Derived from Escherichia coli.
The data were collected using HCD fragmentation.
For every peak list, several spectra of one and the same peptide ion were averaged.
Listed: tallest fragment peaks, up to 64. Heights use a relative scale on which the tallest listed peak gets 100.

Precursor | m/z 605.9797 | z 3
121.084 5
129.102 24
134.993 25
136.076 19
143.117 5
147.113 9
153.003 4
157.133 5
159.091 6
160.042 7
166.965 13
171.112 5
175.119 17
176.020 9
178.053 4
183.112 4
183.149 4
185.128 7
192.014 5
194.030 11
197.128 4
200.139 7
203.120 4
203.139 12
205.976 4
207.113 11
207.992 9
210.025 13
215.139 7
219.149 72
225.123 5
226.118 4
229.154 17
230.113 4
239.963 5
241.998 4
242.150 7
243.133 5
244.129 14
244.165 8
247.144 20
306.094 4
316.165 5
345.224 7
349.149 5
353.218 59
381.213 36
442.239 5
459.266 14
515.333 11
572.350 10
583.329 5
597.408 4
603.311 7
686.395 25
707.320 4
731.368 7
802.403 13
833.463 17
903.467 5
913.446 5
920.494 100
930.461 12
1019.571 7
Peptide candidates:
1) MAATM[+15.9949]KFVSFNINGLR (60%)
2) M[+15.9949]AATMKFVSFNINGLR (35%)
Same sequence; the site is what is uncertain.
Interpreted peaks for the leading candidate: 175.119: y1+ | 345.224: y3+ | 459.266: y4+ | 572.350: y5+ | 686.395: y6+ | 833.463: y7+ | 920.494: y8+ | 1019.571: y9+ | 442.239: y4-NH3+ | 903.467: y8-NH3+ | 226.118: internal AAT-H2O | 244.129: internal AAT | 349.149: internal SFN